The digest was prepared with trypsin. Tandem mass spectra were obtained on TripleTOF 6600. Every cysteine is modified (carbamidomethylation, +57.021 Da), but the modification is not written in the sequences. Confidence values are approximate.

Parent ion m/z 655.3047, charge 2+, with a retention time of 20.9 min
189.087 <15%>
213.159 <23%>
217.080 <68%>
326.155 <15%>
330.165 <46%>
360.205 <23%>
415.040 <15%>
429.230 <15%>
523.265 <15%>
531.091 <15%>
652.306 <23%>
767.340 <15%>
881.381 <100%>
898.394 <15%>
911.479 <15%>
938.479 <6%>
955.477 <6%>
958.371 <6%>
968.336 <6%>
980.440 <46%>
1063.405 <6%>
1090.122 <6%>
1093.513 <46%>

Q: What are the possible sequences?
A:
1) SELVNDEYGQR (confidence 0.99)

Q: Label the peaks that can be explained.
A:
a2+: 189.087
internal LV: 213.159
b2+: 217.080
b3+: 330.165
y3+: 360.205
b4+: 429.230
y4+: 523.265
y5+: 652.306
y6+: 767.340
y7+: 881.381
y8+: 980.440
y9+: 1093.513

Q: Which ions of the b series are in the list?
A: b2, b3 and b4.